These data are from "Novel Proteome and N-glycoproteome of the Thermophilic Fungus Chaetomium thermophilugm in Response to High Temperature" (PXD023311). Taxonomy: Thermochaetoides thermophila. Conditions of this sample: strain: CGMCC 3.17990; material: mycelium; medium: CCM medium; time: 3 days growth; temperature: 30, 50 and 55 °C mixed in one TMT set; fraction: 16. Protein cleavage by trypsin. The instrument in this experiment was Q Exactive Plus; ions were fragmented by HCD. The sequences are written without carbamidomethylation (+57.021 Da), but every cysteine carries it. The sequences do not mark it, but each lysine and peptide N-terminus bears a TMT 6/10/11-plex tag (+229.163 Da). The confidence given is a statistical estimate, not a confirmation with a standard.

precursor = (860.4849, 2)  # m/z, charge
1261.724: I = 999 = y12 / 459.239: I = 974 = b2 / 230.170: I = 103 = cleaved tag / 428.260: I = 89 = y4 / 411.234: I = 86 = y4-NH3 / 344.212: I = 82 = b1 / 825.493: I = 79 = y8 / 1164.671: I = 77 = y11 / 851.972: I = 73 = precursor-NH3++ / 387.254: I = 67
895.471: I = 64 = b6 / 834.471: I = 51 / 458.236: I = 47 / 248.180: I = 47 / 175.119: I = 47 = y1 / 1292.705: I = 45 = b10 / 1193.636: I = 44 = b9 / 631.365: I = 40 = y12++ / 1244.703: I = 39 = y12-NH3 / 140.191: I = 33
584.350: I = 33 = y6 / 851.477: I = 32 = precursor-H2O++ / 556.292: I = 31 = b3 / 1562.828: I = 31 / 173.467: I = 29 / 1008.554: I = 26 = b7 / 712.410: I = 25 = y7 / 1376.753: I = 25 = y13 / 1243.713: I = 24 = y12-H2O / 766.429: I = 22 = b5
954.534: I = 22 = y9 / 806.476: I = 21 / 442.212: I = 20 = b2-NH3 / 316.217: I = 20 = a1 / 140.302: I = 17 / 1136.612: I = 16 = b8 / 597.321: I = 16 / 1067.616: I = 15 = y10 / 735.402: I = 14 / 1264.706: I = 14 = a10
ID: NDPPLELQGVPGVR
Probability correct: 99%
Mods: only the fixed ones; Intensity explained: 89%; Backbone bonds with an ion: 11 of 13; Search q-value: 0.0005; Protein: Arp2/3 complex 34 kDa subunit (CTHT_0003440, G0RZM0); Organism: Chaetomium thermophilum; Stretches of unproven order: P11-V13